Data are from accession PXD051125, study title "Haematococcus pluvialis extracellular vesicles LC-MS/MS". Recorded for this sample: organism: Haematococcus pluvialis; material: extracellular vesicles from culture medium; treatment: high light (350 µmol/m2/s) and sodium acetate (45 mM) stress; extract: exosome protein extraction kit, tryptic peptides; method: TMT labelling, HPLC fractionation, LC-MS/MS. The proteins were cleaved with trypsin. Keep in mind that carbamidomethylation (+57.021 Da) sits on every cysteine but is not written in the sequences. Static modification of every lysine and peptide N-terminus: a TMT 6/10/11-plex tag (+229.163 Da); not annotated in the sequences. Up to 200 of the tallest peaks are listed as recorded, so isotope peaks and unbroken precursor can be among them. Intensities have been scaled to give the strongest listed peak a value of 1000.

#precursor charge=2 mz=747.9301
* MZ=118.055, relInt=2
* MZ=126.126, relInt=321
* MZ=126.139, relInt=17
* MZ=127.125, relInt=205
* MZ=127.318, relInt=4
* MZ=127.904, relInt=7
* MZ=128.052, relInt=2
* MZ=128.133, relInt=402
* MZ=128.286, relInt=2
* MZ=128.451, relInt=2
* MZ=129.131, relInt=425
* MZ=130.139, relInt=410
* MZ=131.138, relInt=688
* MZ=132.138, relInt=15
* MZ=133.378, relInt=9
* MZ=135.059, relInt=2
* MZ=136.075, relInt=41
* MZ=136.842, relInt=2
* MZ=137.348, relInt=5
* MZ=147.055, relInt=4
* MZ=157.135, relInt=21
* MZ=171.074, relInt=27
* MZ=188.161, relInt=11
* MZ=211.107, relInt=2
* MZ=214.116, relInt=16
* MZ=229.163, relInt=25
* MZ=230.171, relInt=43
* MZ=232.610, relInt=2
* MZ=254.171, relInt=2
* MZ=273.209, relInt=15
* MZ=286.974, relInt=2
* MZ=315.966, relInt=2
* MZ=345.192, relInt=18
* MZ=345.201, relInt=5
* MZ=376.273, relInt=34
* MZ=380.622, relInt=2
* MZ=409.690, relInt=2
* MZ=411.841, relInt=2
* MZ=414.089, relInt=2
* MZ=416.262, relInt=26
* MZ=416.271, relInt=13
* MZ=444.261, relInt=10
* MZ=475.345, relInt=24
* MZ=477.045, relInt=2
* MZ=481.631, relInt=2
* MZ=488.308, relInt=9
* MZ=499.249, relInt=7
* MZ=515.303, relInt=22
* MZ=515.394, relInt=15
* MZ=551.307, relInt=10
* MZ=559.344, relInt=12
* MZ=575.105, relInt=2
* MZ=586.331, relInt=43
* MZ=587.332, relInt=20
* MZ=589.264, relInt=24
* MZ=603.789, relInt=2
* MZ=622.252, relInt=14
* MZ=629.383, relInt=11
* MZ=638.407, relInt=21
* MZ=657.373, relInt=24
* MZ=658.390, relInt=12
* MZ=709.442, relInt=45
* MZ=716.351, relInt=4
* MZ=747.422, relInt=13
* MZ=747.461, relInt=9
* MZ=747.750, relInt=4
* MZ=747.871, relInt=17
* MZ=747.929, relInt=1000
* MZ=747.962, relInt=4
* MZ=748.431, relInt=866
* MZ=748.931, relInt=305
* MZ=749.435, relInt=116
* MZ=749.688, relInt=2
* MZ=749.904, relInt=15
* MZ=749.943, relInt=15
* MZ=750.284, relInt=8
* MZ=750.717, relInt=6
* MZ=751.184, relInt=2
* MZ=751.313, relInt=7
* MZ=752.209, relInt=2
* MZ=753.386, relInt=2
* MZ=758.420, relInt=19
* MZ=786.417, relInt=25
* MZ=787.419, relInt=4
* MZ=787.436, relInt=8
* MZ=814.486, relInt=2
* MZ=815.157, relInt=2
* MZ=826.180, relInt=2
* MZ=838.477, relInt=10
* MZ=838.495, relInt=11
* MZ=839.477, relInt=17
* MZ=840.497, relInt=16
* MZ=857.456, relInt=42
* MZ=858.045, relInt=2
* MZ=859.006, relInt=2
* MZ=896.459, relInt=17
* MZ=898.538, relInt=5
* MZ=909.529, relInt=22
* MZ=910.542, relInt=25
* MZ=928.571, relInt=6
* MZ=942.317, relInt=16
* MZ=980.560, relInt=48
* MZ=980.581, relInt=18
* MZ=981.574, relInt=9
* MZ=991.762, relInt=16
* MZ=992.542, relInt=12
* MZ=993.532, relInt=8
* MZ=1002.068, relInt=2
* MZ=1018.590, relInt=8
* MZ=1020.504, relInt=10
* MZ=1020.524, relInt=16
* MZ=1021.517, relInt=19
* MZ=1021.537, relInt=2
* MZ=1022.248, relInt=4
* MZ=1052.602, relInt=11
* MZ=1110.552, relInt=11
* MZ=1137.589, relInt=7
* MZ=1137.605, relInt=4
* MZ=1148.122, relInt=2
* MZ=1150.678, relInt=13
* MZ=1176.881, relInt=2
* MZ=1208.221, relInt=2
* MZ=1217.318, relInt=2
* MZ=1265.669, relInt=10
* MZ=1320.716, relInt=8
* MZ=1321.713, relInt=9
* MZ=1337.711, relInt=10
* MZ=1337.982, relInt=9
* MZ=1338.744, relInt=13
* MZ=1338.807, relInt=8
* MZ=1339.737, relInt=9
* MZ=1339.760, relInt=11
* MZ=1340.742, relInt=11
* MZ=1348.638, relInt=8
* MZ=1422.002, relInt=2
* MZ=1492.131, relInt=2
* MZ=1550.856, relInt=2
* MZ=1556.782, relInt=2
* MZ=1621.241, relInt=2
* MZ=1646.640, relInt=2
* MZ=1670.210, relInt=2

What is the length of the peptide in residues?
10 residues in total.

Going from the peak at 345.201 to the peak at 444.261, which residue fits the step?
They sit 99.060 apart, and that matches valine (V) (residue mass 99.068).

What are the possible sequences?
DVAAAEAYVK
Estimated confidence: near certain, 99%

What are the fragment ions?
  747.929 prec^2
  748.431 prec^2 M+1
  131.138 reporter
  129.131 reporter
  130.139 reporter
  128.133 reporter
  126.126 reporter
  748.931 prec^2 M+2
  127.125 reporter
  749.435 prec^2 M+3
  980.560 y7
  709.442 y4
  230.171 intact tag
  586.331 b4
  857.456 b7
  136.075 immonium Y
  376.273 y1
  786.417 b6
  475.345 y2
  657.373 b5
  515.303 b3
  909.529 y6
  638.407 y3
  587.332 b4 M+1
  758.420 a6
  1020.524 b8
  416.271 a2
  1150.678 y9
  629.383 a5
  838.495 y5
  444.261 b2
  345.201 b1
  787.419 b6 M+1

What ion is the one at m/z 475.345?
Ion: y2. m/z: 475.345. Corresponds to the last 2 residues (VK), charge 1+.

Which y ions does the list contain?
y1, y2, y3, y4, y5, y6, y7 and y9.

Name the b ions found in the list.
b1, b2, b3, b4, b5, b6, b7 and b8.